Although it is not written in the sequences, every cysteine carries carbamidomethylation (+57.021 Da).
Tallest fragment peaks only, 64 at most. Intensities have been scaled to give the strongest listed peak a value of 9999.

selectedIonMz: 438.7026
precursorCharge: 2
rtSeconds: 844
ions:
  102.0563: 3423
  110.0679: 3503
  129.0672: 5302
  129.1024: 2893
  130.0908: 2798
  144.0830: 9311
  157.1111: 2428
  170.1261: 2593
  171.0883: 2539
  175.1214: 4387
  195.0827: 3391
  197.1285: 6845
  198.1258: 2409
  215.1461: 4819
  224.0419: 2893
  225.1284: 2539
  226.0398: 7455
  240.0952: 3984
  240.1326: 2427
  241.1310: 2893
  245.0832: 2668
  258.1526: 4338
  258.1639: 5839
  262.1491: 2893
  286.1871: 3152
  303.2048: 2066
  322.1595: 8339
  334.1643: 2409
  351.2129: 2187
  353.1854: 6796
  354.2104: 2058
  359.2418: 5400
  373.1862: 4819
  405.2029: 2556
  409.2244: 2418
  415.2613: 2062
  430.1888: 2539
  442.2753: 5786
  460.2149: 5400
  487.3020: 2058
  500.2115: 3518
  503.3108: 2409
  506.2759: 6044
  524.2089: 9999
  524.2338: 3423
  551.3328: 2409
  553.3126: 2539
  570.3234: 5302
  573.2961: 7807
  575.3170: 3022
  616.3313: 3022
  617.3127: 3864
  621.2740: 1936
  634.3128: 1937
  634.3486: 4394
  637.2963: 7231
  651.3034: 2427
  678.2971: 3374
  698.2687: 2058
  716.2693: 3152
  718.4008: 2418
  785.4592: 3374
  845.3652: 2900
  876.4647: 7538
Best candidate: (-17.03)-QQLSDM(+15.99)R
Estimated confidence: fairly confident
Mods: cyclisation to pyroglutamate on the N-terminus and oxidation on M6; Precursor error: +11.3 ppm; Share of listed intensity explained: 21%; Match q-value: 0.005; Protein match: Ribosome-binding protein 1 (Rrbp1, Q99PL5); Residues: 1455-1461; Precursor neutral mass: 875.391 Da; Order not fixed by the main ion series: Q1-Q2, S4-D5
Interpreted peaks: 175.1214 = y1, 240.0952 = b2, 322.1595 = y2, 353.1854 = b3, 373.1862 = y3-CH4SO, 430.1888 = p-NH3²⁺, 460.2149 = y4-CH4SO, 524.2089 = y4, 637.2963 = y5

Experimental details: In terms of species, the sample is from Mus musculus. Sample conditions: strain: C57BL/6J; material: periodontal ligament, distal side (tension); treatment: orthodontic tooth movement (Ni-Ti coil spring, 25 gf); time: 14 days. Peptides were produced with trypsin as the protease. Instrument for these spectra: TripleTOF 5600.